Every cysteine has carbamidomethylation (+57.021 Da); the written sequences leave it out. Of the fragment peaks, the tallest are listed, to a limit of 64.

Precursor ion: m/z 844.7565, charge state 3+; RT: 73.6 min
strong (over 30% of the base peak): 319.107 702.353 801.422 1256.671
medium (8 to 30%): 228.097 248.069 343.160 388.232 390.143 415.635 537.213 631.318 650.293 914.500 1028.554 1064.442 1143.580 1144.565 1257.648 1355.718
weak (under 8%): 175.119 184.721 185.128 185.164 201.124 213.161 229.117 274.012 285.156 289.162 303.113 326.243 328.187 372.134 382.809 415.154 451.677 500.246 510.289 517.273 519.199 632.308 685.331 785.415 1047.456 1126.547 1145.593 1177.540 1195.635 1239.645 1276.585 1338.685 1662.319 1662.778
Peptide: SCAAFIDQNGIVLDNLVANEVNR
Probability correct: 0.99
Mods: only the fixed ones
Calculated monoisotopic mass: 2531.2438 Da
Error: +1.5 ppm
Backbone bonds with an ion: 18 of 22
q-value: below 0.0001
Measured neutral mass: 2531.248 Da
Order not fixed by the main ion series: S1-C2, D7-G10
Ion assignments: 175.119 -> y1, 185.164 -> int IV-CO, 201.124 -> int ID-CO, 213.161 -> int IV, 229.117 -> int ID, 248.069 -> b2, 285.156 -> int NGI, 289.162 -> y2, 303.113 -> int CAA, 319.107 -> b3, 326.243 -> int IVL, 328.187 -> int VLD, 343.160 -> int LDN, 372.134 -> b4-H2O, 388.232 -> y3, 390.143 -> b4, 415.154 -> int DQNG, 500.246 -> y4-NH3, 517.273 -> y4, 519.199 -> b5-H2O, 537.213 -> b5, 631.318 -> y5, 650.293 -> b6, 685.331 -> y6-NH3, 702.353 -> y6, 801.422 -> y7, 914.500 -> y8, 1028.554 -> y9, 1064.442 -> b10, 1126.547 -> y10-NH3, 1143.580 -> y10, 1177.540 -> b11, 1239.645 -> y11-NH3, 1256.671 -> y11, 1276.585 -> b12, 1338.685 -> y12-NH3, 1355.718 -> y12

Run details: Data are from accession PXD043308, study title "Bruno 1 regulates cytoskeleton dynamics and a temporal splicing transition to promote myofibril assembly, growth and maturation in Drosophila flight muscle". The sample material stems from Drosophila melanogaster. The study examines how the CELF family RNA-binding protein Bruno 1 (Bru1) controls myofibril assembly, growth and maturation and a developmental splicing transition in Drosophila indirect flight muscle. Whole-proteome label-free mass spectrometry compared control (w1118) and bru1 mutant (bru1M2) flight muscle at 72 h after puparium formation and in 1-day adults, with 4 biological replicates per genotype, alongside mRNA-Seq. Conditions of this sample: material: flight muscle. For digestion, trypsin was used. The measurements used Q Exactive HF as the mass spectrometer and HCD for fragmentation.